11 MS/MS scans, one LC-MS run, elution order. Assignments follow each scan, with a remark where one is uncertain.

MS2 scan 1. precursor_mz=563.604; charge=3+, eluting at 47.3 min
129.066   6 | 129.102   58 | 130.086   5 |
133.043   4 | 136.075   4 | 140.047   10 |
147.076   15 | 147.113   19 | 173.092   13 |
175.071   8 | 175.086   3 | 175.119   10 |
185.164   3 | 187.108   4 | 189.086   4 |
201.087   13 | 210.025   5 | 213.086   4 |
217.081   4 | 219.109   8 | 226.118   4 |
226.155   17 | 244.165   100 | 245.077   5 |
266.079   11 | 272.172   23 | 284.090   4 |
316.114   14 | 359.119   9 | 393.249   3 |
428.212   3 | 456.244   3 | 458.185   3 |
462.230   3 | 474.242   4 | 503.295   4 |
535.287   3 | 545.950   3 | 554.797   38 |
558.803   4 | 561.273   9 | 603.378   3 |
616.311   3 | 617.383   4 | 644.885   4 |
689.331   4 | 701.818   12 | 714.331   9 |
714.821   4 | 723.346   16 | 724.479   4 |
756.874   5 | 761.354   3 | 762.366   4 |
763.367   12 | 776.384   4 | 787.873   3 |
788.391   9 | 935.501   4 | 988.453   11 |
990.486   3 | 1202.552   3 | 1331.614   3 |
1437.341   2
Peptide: (carb)-AEDVDTKTDSKPDPK
Posterior probability: 0.80
Other candidates: another sequence or form [0.20]
What each peak is:
y1-H2O: 129.102
y1-NH3: 130.086
y1: 147.113
y2-H2O: 226.155
y2: 244.165
b3: 359.119
int DSKP: 428.212
y4: 456.244
b4: 458.185
y10 2+: 558.803
y11 2+: 616.311
y14 2+: 787.873

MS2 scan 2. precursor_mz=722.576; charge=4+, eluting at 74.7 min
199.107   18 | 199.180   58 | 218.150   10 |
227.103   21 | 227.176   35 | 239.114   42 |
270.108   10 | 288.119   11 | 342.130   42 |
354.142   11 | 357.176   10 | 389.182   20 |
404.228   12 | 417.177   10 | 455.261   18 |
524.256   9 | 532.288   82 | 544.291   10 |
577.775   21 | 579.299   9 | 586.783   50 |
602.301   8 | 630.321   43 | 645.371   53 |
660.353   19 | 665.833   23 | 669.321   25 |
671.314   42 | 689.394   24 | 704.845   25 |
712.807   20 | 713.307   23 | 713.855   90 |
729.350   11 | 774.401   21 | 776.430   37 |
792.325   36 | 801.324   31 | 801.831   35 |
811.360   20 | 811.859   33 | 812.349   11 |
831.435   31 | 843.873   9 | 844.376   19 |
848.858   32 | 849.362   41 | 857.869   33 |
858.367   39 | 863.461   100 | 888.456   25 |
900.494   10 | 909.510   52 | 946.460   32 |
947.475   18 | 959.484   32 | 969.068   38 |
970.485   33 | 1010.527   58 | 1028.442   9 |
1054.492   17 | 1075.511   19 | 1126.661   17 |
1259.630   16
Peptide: THDATSSYQSPHSDSLPEDGEIGAWAK with an M+1 precursor
Posterior probability: 0.90
Modifications: none; Share of listed intensity explained: 38%; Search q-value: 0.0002; From protein: UBC core domain-containing protein (NEMVEDRAFT_v1g198482, A7RKM3); Residues the ladder does not order: T1-H2, A4-S15, G20-E21, G23-A24, A26-K27
What each peak is:
y2: 218.150
b2: 239.114
int DAT-H2O: 270.108
int DAT: 288.119
int PED: 342.130
b3: 354.142
int GEIG: 357.176
y3: 404.228
y5: 532.288
y11-H2O 2+: 577.775
y11 2+: 586.783
y6: 645.371
b15-H2O 2+: 792.325
b15 2+: 801.324
b15 2+ iso1: 801.831
y8: 831.435
b16-H2O 2+: 848.858
b16-NH3 2+: 849.362
b16 2+: 857.869
b16 2+ iso1: 858.367
y9: 946.460
b19 2+: 1028.442
y10: 1075.511

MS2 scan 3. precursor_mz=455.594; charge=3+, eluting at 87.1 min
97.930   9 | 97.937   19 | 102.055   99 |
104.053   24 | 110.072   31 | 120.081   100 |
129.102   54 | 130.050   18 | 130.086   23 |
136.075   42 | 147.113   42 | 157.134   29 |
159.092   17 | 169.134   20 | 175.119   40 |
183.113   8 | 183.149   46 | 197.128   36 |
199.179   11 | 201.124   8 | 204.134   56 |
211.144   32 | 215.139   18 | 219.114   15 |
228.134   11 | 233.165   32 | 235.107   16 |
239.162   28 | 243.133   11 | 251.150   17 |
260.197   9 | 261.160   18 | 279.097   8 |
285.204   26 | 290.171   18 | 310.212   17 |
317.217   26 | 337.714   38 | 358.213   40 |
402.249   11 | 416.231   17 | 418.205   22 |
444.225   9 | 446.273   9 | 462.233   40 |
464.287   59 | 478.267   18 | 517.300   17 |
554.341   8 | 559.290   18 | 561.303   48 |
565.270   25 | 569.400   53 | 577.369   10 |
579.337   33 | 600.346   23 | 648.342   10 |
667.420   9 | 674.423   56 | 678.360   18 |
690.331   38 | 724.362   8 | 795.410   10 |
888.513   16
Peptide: KAFDVEPIFIGK with an M+1 precursor
Posterior probability: 0.99
Modifications: none; Share of listed intensity explained: 42%; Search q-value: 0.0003; From protein: Uncharacterized protein (NEMVEDRAFT_v1g248083, A7SYH4); Residues the ladder does not order: K1-D4
What each peak is:
imm. E: 102.055
imm. F: 120.081
y1-H2O: 129.102
y1-NH3: 130.086
y1: 147.113
b2-NH3: 183.113
y2: 204.134
y3: 317.217
y6 2+: 337.714
int PIF: 358.213
b4-H2O: 444.225
y4-H2O: 446.273
b4: 462.233
y4: 464.287
b5: 561.303
y5: 577.369
y6: 674.423

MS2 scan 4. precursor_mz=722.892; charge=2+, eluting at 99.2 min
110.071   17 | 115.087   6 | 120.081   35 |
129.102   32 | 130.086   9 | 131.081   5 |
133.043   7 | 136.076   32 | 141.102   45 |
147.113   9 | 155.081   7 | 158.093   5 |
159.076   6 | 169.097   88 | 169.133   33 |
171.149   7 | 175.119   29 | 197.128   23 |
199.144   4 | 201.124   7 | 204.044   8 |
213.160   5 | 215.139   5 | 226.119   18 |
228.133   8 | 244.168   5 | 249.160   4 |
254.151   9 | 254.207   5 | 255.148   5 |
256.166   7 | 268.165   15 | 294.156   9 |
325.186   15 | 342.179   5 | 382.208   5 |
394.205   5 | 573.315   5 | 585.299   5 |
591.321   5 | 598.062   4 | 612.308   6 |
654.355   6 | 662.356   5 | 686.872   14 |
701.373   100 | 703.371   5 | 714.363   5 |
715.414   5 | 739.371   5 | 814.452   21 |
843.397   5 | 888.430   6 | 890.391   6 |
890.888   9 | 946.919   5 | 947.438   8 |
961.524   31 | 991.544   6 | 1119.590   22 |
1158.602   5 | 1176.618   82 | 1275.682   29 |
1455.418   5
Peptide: APVGGTFLPFGAGPR with an M+1 precursor
Posterior probability: 0.99
Modifications: none; Share of listed intensity explained: 69%; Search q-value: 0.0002; Residues the ladder does not order: P9-P14
What each peak is:
imm. F: 120.081
int GT-CO: 131.081
a2: 141.102
int GP: 155.081
y1-NH3: 158.093
int GT: 159.076
b2: 169.097
int PV-CO: 169.133
y1: 175.119
int PV: 197.128
int AGP: 226.119
int PVG: 254.151
y2-NH3: 255.148
b3: 268.165
b4: 325.186
b5: 382.208
b7-H2O: 612.308
y14 2+: 686.872
y7: 701.373
y8: 814.452
y9: 961.524
y11: 1119.590
y12-H2O: 1158.602
y12: 1176.618
y13: 1275.682

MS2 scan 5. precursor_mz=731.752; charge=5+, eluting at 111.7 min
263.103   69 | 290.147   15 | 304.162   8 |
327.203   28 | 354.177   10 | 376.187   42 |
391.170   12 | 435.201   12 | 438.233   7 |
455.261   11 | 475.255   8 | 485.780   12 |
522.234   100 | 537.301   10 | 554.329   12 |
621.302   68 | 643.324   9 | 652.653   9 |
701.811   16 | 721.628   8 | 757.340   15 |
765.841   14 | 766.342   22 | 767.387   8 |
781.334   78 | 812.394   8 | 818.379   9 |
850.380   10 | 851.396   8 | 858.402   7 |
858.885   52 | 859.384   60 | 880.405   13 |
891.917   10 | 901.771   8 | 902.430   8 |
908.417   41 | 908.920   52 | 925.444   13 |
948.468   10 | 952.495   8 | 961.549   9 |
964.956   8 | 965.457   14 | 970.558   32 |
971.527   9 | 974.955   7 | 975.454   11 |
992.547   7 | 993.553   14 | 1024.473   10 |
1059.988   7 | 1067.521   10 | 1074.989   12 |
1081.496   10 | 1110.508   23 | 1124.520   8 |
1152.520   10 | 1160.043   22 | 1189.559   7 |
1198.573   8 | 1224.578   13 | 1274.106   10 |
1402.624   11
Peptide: LNVQVTDGGYSQMVDHLSHAHLVAEAVC(cam)VSMER with an M+2 precursor
Posterior probability: 0.85
Other candidates: another sequence or form [0.15]
Modifications: carbamidomethylation on C28; Share of listed intensity explained: 30%; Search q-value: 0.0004; From protein: Lipoxygenase domain-containing protein (NEMVEDRAFT_v1g19046, A7T2W7); Residues the ladder does not order: L1-V3, T6-A26, E32-R33
What each peak is:
y2: 304.162
b3: 327.203
y6 2+: 391.170
y3: 435.201
b4-NH3: 438.233
b4: 455.261
y4: 522.234
b5-NH3: 537.301
b5: 554.329
y5: 621.302
y6: 781.334
y7: 880.405

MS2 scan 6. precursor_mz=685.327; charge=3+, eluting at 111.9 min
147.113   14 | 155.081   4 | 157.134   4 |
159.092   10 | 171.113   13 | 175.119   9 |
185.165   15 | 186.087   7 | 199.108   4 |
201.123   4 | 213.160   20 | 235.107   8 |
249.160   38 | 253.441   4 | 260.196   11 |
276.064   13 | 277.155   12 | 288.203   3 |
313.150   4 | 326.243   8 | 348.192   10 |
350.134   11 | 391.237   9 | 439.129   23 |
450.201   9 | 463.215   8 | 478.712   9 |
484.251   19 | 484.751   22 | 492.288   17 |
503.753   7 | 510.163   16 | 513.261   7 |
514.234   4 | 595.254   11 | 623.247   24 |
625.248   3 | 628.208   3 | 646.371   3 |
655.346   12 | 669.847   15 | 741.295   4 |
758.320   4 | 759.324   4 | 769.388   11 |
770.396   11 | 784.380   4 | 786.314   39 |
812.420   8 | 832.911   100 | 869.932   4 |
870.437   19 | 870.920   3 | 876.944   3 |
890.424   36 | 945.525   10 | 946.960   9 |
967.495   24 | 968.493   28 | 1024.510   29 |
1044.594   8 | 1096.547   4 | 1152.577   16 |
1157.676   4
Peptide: C(cam)DYALYLGAGPTNYTMLK with an M+3 precursor
Posterior probability: 0.99
Modifications: carbamidomethylation on C1; Share of listed intensity explained: 51%; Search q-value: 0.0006; Residues the ladder does not order: C1-D2, G8-A9
What each peak is:
y1: 147.113
int GAG: 186.087
y2: 260.196
b2: 276.064
int PTN: 313.150
int YAL: 348.192
int DYA: 350.134
y3: 391.237
b3: 439.129
int DYAL: 463.215
y8 2+: 484.251
y8 2+ iso1: 484.751
y4: 492.288
y9-H2O 2+: 503.753
b4: 510.163
a5: 595.254
b5: 623.247
y5: 655.346
a6: 758.320
a6 iso1: 759.324
y6: 769.388
y6 iso1: 770.396
b6: 786.314
y7: 870.437
y8: 967.495
y8 iso1: 968.493
y9: 1024.510
y11: 1152.577

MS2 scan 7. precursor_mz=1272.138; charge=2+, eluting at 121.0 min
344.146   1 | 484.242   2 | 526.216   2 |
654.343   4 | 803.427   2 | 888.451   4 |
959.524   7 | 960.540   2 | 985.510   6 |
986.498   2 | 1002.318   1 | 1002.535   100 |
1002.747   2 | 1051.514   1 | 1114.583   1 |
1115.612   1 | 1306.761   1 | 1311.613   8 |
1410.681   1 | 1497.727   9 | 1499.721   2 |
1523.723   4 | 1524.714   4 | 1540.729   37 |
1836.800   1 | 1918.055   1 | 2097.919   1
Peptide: AMC(cam)ARLALRSVPYYSFGLSYSK with an M+3 precursor
Posterior probability: 0.90
Modifications: carbamidomethylation on C3; Share of listed intensity explained: 14%; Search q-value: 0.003; From protein: Vitellogenin (NEMVEDRAFT_v1g205229, A7S177); Residues the ladder does not order: A1-R9, P12-Y13, S15-F16, G17-L18, S19-K22
What each peak is:
y4: 484.242
y6: 654.343
y8: 888.451
y9: 1051.514
y11: 1311.613
y12: 1410.681
y13: 1497.727

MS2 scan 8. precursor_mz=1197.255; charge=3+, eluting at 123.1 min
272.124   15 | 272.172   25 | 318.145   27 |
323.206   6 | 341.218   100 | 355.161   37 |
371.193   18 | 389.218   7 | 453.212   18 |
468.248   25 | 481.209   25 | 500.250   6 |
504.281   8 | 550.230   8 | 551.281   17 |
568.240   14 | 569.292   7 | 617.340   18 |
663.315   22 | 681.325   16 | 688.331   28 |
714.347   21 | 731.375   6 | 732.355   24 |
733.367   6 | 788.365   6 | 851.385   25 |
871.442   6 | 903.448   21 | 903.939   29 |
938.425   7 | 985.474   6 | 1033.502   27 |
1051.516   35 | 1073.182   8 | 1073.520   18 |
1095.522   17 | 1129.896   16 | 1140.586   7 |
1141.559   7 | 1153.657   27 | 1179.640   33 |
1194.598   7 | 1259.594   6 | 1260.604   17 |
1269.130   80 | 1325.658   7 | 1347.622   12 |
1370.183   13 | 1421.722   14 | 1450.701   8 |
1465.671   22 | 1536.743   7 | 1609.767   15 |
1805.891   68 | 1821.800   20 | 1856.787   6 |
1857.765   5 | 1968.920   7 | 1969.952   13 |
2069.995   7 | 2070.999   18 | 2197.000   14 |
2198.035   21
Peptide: VGVDPGYYSIPQEITYPTADNLVSHGYFYPPK with an M+2 precursor
Posterior probability: 0.98
Modifications: none; Share of listed intensity explained: 62%; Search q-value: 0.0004; From protein: Peptidase S9 prolyl oligopeptidase catalytic domain-containing protein (NEMVEDRAFT_v1g163628, A7RWV1); Residues the ladder does not order: V1-D4, G6-Y7, P11-I14, P17-A19, N21-L22, S24-H25, G26-F28, P30-K32
What each peak is:
int GVD: 272.124
int PGY: 318.145
y3-H2O: 323.206
y3: 341.218
int PQE: 355.161
b4: 371.193
b5: 468.248
int PGYY: 481.209
y4: 504.281
int PGYYS: 568.240
int PQEIT: 569.292
int PGYYSI: 681.325
b7: 688.331
int PQEITY: 732.355
b8: 851.385
y7: 871.442
y16 2+: 903.448
b9: 938.425
b10-H2O: 1033.502
b10: 1051.516
y9: 1095.522
y10: 1194.598
b12-NH3: 1259.594
y22-NH3 2+: 1260.604
y22 2+: 1269.130
y23 2+: 1325.658
y12: 1421.722
y25 2+: 1450.701
y13: 1536.743
y16: 1805.891
y17: 1968.920
y18: 2069.995
y18 iso1: 2070.999

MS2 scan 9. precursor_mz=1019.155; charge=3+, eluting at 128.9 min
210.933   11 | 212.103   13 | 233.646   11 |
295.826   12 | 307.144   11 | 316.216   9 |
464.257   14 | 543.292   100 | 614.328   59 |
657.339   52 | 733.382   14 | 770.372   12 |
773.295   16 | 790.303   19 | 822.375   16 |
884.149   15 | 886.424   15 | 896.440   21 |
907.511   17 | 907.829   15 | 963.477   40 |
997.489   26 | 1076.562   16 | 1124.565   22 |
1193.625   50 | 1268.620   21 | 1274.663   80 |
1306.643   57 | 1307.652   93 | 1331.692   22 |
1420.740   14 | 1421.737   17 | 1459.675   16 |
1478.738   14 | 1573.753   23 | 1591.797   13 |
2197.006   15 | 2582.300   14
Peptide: M(ox)DATANDAPPNFSVQGFPTIYWAPANNK with an M+2 precursor
Posterior probability: 0.35
Other candidates: MDATANDAPP(ox)NFSVQGFPTIYWAPANNK with an M+2 precursor [0.25]; MDATANDAP(ox)PNFSVQGFPTIYWAPANNK with an M+2 precursor [0.25]; another sequence or form [0.15]
Localization is not certain.
From protein: Protein disulfide-isomerase (NEMVEDRAFT_v1g218982, A7SXD7)
What each peak is, assuming the first:
y5: 543.292
y6: 614.328
y8: 963.477
y9: 1076.562
y20 2+: 1124.565
y11: 1274.663
y12: 1421.737
y13: 1478.738

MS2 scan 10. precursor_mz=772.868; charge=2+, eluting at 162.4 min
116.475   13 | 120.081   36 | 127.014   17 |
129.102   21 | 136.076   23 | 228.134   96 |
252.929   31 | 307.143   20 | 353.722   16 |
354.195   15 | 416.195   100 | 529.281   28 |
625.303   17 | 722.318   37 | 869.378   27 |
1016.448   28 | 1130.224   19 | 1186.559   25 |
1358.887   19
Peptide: (carb)-ALMGLFFGQTEC(cam)K
Posterior probability: 0.90
Modifications: carbamylation on the N-terminus and carbamidomethylation on C12; Share of listed intensity explained: 71%; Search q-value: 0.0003; From protein: enoyl-CoA hydratase (NEMVEDRAFT_v1g189124, A7SF39); Residues the ladder does not order: A1-L2, G8-E11, C12-K13
What each peak is:
imm. F: 120.081
y1-H2O: 129.102
b2: 228.134
y2: 307.143
b4: 416.195
b5: 529.281
y6: 722.318
y7: 869.378
y8: 1016.448
y10: 1186.559

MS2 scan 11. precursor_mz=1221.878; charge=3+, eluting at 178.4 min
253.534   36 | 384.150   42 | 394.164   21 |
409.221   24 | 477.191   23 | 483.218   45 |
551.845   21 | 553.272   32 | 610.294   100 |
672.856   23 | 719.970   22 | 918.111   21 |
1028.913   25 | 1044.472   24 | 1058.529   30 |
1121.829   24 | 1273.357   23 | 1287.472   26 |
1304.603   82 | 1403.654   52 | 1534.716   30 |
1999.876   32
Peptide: DAQSVISTFESLC(cam)C(cam)SVQNTMVDMSFTLGGSSFR with an M+2 precursor
Posterior probability: 0.25
Other candidates: DAQSVISTFESLC(cam)C(cam)SVQN(deam)TMVDMSFTLGGSSFR with an M+1 precursor [0.20]; DAQSVISTFESLC(cam)C(cam)SVQ(deam)NTMVDMSFTLGGSSFR with an M+1 precursor [0.10]; another sequence or form [0.45]
Either deamidation, or the instrument picked a heavier isotope.
What each peak is, assuming the first:
b4-H2O: 384.150
y3: 409.221
b5-H2O: 483.218
y5: 553.272
y6: 610.294
y10: 1058.529
y12: 1304.603
y13: 1403.654
y14: 1534.716

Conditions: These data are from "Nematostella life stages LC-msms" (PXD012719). Taxonomy: Nematostella vectensis. Digestion protease: trypsin. Spectra were acquired by HCD fragmentation; the instrument was Q Exactive.